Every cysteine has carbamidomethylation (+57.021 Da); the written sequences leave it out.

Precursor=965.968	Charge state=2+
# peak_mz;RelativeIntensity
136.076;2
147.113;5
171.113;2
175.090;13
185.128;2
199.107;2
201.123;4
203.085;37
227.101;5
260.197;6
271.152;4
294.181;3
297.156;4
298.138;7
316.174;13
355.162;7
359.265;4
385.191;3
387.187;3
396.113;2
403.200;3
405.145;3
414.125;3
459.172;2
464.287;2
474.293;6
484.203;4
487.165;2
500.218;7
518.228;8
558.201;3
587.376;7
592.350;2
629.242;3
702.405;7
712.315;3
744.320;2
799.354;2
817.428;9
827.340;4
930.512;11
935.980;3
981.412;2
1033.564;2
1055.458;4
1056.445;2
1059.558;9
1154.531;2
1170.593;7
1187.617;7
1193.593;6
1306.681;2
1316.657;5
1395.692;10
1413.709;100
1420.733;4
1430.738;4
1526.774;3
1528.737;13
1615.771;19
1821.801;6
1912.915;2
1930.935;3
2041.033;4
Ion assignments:
147.11,y1 +K
260.20,y2 +L
359.27,y3 +V
474.29,y4 +D
587.38,y5 +L
702.41,y6 +D
817.43,y7 +D
930.51,y8 +L
1059.56,y9 +E
1187.62,y10 +Q
1316.66,y11 +E
1413.71,y12 +P
1528.74,y13 +D
1615.77,y14 +S
203.09,b2 +MA
403.20,b4 +IS
518.23,b5 +D
744.32,b7 +PE
1170.59,y10-NH3
1395.69,y12-H2O
385.19,b4-H2O
500.22,b5-H2O
175.09,a2
1930.94,parent
185.13,AI internal
199.11,PE-CO internal
201.12,IS internal
227.10,PE internal
355.16,PEQ internal
387.19,AISD internal
459.17,DDLD internal
484.20,PEQE internal
712.32,PEQELD internal
Putative IDs:
* MAISDPEQELDDLDVLK - near certain
Elemental formula: C82H135N19O32S
Calculated monoisotopic mass: 1929.9241 Da
Matched intensity: 76%
Species: Nematostella vectensis

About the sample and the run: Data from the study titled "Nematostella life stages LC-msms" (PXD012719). The sample originates from Nematostella vectensis. Proteins were digested with trypsin. The peptides were measured on Q Exactive. Peaks come from MaxQuant's processed lists, in which most multiply charged fragments are given as 1+.